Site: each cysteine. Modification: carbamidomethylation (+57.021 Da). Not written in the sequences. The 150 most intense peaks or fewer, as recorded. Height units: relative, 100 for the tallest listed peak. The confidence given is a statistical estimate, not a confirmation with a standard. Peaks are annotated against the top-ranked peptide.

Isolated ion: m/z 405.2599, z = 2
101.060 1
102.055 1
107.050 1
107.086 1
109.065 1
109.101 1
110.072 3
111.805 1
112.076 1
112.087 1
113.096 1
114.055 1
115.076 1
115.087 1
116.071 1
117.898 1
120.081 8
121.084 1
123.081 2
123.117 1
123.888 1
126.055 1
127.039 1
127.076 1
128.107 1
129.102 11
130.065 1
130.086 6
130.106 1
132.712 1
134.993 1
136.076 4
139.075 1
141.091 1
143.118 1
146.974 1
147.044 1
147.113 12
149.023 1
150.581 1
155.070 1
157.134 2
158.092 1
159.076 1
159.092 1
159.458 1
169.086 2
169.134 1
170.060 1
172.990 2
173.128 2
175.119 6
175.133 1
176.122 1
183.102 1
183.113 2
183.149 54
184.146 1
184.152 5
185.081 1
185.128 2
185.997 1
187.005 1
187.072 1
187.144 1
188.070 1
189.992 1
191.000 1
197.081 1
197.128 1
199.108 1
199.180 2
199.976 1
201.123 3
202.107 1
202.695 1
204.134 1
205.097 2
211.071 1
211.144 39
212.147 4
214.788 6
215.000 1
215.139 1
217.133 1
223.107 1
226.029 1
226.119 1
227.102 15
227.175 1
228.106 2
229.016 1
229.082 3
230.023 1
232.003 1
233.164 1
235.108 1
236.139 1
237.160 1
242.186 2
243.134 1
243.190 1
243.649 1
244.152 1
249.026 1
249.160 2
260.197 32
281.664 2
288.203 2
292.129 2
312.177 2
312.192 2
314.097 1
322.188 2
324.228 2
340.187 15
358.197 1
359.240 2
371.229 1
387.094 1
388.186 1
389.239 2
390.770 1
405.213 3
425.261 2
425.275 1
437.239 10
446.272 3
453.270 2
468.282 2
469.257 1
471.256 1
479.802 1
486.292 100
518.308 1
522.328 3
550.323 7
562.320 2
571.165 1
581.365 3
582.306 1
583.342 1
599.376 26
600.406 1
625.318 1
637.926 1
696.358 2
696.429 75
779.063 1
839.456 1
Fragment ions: 486.29 [y4] | 696.43 [y6] | 183.15 [a2] | 211.14 [b2] | 260.20 [y2] | 599.38 [y5] | 340.19 [int(LPE)] | 227.10 [int(PE)] | 147.11 [y1] | 129.10 [y1-H2O] | 437.24 [int(PLPE)] | 550.32 [b5] | 130.09 [y1-NH3] | 184.15 [a2 isotope] | 212.15 [b2 isotope] | 581.37 [y5-H2O] | 522.33 [a5] | 453.27 [int(LPEI)] | 324.23 [b3] | 242.19 [y2-H2O] | 468.28 [y4-H2O] | 389.24 [y3] | 228.11 [int(PE) isotope] | 199.11 [int(PE-CO)] | 371.23 [y3-H2O] | 130.11 [y1-H2O isotope] | 102.06 [imm(E)] | 243.19 [y2-H2O isotope] | 215.14 [int(EI-CO)] | 243.65 [y4(2+)] | 243.13 [int(EI)]
Peptide matches: {"LPLPEIK": "99%"}
Monoisotopic mass: 808.5058 Da; Mass error: -0.7 ppm; Share of listed intensity explained: 77%; Order taken from the database: none

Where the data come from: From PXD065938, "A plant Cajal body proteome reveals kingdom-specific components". Species of origin: Nicotiana benthamiana. Experimental condition: material: leaf; extract: streptavidin-enriched biotinylated proteins; treatment: biotin labelling; method: Q Exactive HF, top7; pooled peak list. Protease for the digest: trypsin. Where isotope peaks gave a fragment's charge, it was converted to its singly charged m/z.